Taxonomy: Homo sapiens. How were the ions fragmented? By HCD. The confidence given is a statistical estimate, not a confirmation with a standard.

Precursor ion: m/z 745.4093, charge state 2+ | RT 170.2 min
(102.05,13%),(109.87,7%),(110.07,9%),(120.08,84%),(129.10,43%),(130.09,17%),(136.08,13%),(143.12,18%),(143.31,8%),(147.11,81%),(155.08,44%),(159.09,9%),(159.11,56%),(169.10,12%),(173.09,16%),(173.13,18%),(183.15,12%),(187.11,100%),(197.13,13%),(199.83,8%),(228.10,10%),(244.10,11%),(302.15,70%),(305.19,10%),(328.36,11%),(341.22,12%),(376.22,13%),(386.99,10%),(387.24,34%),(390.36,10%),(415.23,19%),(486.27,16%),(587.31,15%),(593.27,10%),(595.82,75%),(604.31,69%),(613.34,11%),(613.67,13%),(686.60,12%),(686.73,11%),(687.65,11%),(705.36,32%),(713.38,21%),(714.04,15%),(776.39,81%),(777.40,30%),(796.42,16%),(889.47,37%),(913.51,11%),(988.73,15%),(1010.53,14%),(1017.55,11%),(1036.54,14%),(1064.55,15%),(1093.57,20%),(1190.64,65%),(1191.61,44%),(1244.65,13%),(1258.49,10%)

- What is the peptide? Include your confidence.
  SVLPGFIATPMTQK
Confidence: 99%
Close rivals: none found

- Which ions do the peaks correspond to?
  120.08 is F immonium, 129.10 is y(1)-H2O, 130.09 is y(1)-NH3, 147.11 is y(1), 155.08 is internal PG, 159.11 is a(2), 169.10 is b(2)-H2O, 173.09 is internal AT, 187.11 is b(2), 302.15 is internal PGF, 376.22 is y(3), 415.23 is internal LPGF, 486.27 is internal PGFIA, 587.31 is internal PGFIAT, 595.82 is y(11)^2, 604.31 is y(5), 705.36 is y(6), 776.39 is y(7), 889.47 is y(8), 1036.54 is y(9), 1093.57 is y(10), 1190.64 is y(11)

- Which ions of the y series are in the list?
  y1, y3, y5, y6, y7, y8, y9, y10 and y11.